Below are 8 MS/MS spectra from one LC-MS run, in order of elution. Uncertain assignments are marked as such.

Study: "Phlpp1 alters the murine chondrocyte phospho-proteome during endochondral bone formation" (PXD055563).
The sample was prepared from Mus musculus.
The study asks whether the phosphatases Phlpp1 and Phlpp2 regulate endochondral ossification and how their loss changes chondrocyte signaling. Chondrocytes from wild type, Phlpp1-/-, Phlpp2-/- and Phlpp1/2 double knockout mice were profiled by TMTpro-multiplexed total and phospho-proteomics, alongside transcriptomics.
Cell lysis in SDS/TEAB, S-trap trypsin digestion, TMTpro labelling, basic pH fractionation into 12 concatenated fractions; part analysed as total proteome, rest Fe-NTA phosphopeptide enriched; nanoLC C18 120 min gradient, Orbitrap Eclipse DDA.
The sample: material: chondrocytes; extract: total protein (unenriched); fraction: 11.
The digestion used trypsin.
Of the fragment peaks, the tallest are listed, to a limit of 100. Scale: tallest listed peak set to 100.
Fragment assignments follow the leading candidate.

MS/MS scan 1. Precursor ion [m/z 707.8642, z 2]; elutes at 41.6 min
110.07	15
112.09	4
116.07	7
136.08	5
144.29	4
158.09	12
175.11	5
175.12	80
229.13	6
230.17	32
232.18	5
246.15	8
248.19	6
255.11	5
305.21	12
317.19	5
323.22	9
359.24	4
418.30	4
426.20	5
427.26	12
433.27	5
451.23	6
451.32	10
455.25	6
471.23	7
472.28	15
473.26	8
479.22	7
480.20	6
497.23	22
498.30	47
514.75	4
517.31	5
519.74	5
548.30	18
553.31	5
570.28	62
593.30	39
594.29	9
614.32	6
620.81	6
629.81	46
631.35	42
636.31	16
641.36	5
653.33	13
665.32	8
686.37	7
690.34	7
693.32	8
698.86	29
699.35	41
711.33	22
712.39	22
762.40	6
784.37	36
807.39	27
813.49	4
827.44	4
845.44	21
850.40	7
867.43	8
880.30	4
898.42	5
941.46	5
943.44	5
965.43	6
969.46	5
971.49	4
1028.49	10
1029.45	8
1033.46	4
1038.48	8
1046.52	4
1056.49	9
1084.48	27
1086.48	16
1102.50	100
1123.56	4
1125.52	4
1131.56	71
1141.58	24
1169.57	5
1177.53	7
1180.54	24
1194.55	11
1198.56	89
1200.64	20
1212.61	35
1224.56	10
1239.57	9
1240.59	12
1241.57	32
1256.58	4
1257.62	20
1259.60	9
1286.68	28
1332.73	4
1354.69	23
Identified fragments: y1 (175.12) | y2 (246.15) | y3 (359.24) | y5 (517.31) | y6 (631.35) | y8 (845.44) | b1 (433.27) | b2 (570.28) | b4 (784.37) | b5 (898.42) | b6 (969.46) | b7 (1056.49) | b8 (1169.57) | y1-17 (158.09) | y2-17 (229.13) | y6-17 (614.32) | y8-18 (827.44) | y9-17 (965.43) | b7-18 (1038.48) | a3 (641.36) | a6 (941.46) | a7 (1028.49) | a8 (1141.58) | p-18(2+) (698.86) | p-17(2+) (699.35) | imm(R-17) (112.09) | whole tag (305.21)
Peptide: [TMTpro]-QDVDNASLAR and a sodium ion in place of a proton (+21.982 Da), position not fixed by the fragments (90%)
From protein: Vimentin (Vim, P20152)
Residues: 208-217

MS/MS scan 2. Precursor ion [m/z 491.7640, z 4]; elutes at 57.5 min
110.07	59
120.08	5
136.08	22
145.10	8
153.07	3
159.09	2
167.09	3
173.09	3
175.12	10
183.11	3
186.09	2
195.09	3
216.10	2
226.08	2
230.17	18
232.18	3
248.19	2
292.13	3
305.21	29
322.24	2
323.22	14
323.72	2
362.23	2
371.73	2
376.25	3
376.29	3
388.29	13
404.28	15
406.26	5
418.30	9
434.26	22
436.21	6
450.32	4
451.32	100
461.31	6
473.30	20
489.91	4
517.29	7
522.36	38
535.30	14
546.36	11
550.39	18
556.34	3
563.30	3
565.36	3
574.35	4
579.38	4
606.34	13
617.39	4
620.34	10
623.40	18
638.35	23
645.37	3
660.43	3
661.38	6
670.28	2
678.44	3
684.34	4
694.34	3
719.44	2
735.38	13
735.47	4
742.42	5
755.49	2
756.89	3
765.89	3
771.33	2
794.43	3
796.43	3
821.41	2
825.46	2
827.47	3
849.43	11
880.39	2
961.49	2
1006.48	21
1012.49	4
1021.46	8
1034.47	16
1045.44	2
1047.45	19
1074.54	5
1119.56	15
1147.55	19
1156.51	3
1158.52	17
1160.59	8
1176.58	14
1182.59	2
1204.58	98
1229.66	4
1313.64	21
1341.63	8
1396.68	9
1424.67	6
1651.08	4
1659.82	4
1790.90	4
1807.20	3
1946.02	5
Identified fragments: no ion series assigned
Peptide: no reliable match

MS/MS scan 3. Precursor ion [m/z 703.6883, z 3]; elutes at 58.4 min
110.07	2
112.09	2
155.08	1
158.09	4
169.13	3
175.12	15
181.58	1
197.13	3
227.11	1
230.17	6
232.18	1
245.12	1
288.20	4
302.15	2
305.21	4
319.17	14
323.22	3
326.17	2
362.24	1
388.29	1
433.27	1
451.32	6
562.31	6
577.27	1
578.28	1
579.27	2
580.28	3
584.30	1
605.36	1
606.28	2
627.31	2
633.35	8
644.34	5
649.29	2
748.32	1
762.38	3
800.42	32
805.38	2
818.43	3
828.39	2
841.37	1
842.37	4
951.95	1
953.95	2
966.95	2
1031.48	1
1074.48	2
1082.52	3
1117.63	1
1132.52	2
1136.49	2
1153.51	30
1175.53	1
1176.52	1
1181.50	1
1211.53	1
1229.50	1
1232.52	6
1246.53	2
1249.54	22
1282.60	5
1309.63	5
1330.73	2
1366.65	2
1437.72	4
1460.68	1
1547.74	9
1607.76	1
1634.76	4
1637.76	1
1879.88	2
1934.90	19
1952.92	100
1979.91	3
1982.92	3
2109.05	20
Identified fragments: y1 (175.12) | y3 (319.17) | y6 (644.34) | y8 (800.42) | y16 (1547.74) | b1 (362.24) | b2 (433.27) | b3 (562.31) | b4 (633.35) | b6 (818.43) | b11 (1309.63) | b12 (1366.65) | y1-17 (158.09) | y2-17 (245.12) | y3-17 (302.15) | y6-17 (627.31) | y11-17 (1074.48) | y12-17 (1175.53) | a4 (605.36) | p (2109.05) | internal-PVE (326.17) | imm(R-17) (112.09) | whole tag (305.21)
Peptide: [TMTpro]-GAEAANVTGPDGVPVEGSR with a sodium ion in place of a proton (+21.982 Da) (unlocalised) (90%)

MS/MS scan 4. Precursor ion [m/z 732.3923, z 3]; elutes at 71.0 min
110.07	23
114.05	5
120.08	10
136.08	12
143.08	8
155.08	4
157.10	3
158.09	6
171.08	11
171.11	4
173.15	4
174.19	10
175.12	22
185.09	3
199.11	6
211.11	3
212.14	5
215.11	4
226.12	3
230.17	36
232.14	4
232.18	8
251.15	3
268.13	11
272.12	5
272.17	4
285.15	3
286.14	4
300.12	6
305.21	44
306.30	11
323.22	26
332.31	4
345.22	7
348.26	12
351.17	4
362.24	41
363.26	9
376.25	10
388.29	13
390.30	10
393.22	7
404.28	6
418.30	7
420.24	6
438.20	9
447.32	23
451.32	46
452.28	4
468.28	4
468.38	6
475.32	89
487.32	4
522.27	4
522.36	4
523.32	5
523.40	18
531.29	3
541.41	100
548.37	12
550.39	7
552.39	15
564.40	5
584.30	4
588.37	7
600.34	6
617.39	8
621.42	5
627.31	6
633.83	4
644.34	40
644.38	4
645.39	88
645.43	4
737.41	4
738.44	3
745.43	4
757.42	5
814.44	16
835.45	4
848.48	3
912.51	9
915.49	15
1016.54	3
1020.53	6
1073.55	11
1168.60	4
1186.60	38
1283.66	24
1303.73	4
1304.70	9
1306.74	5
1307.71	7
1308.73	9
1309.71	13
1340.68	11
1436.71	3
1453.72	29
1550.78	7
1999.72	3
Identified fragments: y1 (175.12) | y2 (232.14) | y3 (345.22) | y5 (531.29) | y6 (644.34) | y7 (757.42) | y8 (814.44) | y9 (915.49) | y10 (1016.54) | y11 (1073.55) | y12 (1186.60) | y13 (1283.66) | y14 (1340.68) | y15 (1453.72) | y16 (1550.78) | b1 (362.24) | b2 (475.32) | b3 (588.37) | b4 (645.39) | b7 (912.51) | y1-17 (158.09) | y2-17 (215.11) | y6-17 (627.31) | y12-18 (1168.60) | y15-17 (1436.71) | a2 (447.32) | a4 (617.39) | internal-P[Oxidation]G-28 (143.08) | internal-GP (155.08) | internal-P[Oxidation]G (171.08) | internal-GL (171.11) | internal-PP[Oxidation] (211.11) | internal-P[Oxidation]GP (268.13) | internal-P[Oxidation]GT (272.12) | internal-P[Oxidation]GE (300.12) | internal-P[Oxidation]GPP[Oxidation]G (438.20) | whole tag (305.21)
Peptide: [TMTpro]-GIP[Oxidation]GPP[Oxidation]GPP[Oxidation]GTTGLP[Oxidation]GELGR (90%)
Chemical formula: C89[13C]7H156N24[15N]2O32
Monoisotopic mass: 2194.1555 Da
From protein: Collagen alpha-1(IX) chain (Col9a1, Q05722)
Residues: 358-377

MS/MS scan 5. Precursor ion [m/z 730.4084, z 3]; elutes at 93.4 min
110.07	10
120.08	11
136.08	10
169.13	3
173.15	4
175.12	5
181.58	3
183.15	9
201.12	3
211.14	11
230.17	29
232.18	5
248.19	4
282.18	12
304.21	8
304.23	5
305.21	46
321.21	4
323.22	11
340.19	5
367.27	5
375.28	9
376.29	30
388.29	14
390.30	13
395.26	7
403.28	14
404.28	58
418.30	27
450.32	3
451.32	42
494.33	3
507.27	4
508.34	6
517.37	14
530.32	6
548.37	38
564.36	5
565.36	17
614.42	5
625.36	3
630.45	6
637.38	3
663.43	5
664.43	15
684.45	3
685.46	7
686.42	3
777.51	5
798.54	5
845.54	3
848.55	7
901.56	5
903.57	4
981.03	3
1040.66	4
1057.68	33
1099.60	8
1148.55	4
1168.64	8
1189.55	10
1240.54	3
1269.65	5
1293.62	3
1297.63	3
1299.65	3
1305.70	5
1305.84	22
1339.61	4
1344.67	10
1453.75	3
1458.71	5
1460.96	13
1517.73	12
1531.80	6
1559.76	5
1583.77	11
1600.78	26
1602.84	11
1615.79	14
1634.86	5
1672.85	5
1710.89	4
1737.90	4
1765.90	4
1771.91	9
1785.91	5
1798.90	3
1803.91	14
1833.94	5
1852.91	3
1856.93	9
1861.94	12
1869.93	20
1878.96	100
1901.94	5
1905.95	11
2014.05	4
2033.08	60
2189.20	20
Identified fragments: y1 (451.32) | y3 (637.38) | y7 (1148.55) | y9 (1344.67) | y10 (1458.71) | y11 (1559.76) | y12 (1672.85) | y13 (1771.91) | b1 (418.30) | b2 (517.37) | b3 (630.45) | b5 (845.54) | a1 (390.30) | p (2189.20) | whole tag (305.21)
Peptide: [TMTpro]-IVLTNPVC[Carbamidomethyl]TEVGEK[TMTpro] + a sodium ion in place of a proton (+21.982 Da) (site open) (40%)

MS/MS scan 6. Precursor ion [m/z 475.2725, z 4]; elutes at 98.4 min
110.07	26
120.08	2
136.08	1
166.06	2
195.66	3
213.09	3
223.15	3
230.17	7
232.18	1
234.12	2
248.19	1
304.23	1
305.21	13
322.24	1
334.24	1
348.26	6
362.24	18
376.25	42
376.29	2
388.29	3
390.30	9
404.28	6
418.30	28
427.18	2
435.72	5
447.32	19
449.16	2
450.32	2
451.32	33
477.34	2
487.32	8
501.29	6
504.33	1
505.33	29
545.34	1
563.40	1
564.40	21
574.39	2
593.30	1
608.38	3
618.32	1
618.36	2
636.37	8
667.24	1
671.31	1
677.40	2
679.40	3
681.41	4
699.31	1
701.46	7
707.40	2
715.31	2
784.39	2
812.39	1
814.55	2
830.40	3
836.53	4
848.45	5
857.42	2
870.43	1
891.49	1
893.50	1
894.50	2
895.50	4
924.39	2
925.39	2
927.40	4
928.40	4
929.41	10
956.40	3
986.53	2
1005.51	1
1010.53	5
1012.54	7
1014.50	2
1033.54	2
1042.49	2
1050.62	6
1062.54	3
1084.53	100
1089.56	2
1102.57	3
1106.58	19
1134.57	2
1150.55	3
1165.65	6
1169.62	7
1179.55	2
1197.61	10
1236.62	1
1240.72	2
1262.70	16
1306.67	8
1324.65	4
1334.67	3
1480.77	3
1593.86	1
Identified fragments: y1 (451.32) | y2 (564.40) | y3 (701.46) | y4 (814.55) | y6 (1050.62) | y7 (1165.65) | y8 (1262.70) | y10 (1480.77) | b1 (418.30) | b2 (505.33) | b3 (636.37) | b5 (848.45) | b7 (1084.53) | b8 (1197.61) | b9 (1334.67) | b2-18 (487.32) | b3-18 (618.36) | a1 (390.30) | a2 (477.34) | a3 (608.38) | a8 (1169.62) | a9 (1306.67) | internal-PD (213.09) | internal-PDVD[Cation:Na] (449.16) | internal-PDVD[Cation:Na]LH (699.31) | imm(H) (110.07) | whole tag (305.21)
Peptide: [TMTpro]-ISMPDVDLHIK[TMTpro], carrying a sodium ion in place of a proton (+21.982 Da) at an undetermined site (45%) or [TMTpro]-ISMPDVDLHLK[TMTpro] with a sodium ion in place of a proton (+21.982 Da); the site is not settled (45%)
Leucine and isoleucine cannot be told apart here.

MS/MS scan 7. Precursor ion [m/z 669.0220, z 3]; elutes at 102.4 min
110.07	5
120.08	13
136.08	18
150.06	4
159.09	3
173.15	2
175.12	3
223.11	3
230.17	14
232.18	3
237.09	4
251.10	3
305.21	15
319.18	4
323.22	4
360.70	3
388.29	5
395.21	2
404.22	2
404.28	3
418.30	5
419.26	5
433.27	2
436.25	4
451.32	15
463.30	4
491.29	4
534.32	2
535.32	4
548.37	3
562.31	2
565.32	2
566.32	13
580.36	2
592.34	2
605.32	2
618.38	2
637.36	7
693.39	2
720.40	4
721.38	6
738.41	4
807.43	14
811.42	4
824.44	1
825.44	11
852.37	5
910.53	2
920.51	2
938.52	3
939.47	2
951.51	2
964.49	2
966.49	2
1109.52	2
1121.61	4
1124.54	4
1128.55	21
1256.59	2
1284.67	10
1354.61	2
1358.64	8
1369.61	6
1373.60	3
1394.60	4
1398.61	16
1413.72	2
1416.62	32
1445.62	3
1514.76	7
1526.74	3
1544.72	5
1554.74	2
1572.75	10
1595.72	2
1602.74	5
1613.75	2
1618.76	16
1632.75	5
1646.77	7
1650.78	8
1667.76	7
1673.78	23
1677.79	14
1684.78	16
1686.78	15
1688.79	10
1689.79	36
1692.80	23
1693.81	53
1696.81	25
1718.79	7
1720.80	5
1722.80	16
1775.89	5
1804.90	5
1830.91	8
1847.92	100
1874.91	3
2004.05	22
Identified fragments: y1 (451.32) | y5 (951.51) | y7 (1121.61) | y8 (1284.67) | y9 (1413.72) | y10 (1514.76) | b1 (491.29) | b2 (592.34) | b3 (721.38) | b10 (1554.74) | a1 (463.30) | a3 (693.39) | a10 (1526.74) | imm(F) (120.08) | imm(Y) (136.08) | imm(W) (159.09) | whole tag (305.21)
Peptide: [TMTpro]-WTEYGLTFTEK[TMTpro] with a sodium ion in place of a proton (+21.982 Da); the site is not settled (40%)

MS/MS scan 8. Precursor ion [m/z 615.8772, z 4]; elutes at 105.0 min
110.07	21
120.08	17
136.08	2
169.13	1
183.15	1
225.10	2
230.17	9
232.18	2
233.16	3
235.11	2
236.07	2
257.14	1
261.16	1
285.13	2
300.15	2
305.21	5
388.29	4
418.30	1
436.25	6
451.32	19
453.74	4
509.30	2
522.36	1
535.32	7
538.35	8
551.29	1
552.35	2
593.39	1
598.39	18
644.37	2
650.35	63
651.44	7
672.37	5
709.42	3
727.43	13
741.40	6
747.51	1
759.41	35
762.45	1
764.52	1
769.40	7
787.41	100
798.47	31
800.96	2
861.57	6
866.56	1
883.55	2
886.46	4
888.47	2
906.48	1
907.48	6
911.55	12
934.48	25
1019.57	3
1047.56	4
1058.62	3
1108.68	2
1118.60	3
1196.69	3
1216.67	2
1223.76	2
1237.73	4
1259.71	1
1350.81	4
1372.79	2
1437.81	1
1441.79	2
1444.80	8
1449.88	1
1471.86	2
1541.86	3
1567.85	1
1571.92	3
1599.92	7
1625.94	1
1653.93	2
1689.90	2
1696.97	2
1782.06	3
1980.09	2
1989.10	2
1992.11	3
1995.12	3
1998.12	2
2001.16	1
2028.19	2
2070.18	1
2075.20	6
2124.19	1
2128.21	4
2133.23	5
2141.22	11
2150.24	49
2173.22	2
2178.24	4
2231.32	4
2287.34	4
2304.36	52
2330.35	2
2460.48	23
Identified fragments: y1 (451.32) | y2 (538.35) | y3 (651.44) | y4 (764.52) | y5 (861.57) | b2 (866.56) | b4 (1108.68) | b5 (1259.71) | b6 (1372.79) | b7 (1471.86) | b8 (1599.92) | b9 (1696.97) | b7-18(2+) (727.43) | a8 (1571.92) | p (2460.48) | whole tag (305.21)
Peptide: [TMTpro]-K[TMTpro]ELEEIVQPIISK[TMTpro] with a sodium ion in place of a proton (+21.982 Da) (unlocalised) (40%)